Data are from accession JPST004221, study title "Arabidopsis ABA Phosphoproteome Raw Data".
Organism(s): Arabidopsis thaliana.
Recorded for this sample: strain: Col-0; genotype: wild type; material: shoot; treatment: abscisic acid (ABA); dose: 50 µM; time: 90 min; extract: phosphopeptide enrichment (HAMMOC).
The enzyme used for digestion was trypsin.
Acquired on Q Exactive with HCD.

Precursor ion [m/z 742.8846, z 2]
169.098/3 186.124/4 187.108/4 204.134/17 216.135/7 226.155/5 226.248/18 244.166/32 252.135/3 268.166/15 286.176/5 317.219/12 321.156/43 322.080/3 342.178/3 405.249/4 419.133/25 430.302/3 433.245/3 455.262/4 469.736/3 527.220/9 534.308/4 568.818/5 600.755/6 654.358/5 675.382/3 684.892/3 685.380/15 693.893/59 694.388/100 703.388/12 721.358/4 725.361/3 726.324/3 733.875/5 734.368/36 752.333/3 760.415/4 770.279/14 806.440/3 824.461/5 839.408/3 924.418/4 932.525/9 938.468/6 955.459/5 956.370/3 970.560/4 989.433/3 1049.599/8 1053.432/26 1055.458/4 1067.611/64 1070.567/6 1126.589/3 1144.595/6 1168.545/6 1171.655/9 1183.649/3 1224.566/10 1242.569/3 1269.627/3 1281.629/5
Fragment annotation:
204.134  y2 +GK
317.219  y3 +I
430.302  y4 +I
675.382  y6 +NM
932.525  y9 +GSL
1269.627  y12 +GS(+79.97)L
216.135  b2 +SK
924.418  b9
1055.458  b10 +M
1168.545  b11 +I
1281.629  b12 +I
186.124  y2-H2O
187.108  y2-NH3
1171.655  y12-H3PO4
342.178  b4-H3PO4
455.262  b5-H3PO4
1070.567  b11-H3PO4
1183.649  b12-H3PO4
693.893  prec-H3PO4^2
733.875  prec-H2O^2
734.368  prec-NH3^2
Leading candidate: SKGS(+79.97)LGSLNMIIGK (prob. 95%)
Molecular formula: C60H110N17O22PS | Precursor mass error: +5.2 ppm | Cleavages seen: 7 of 13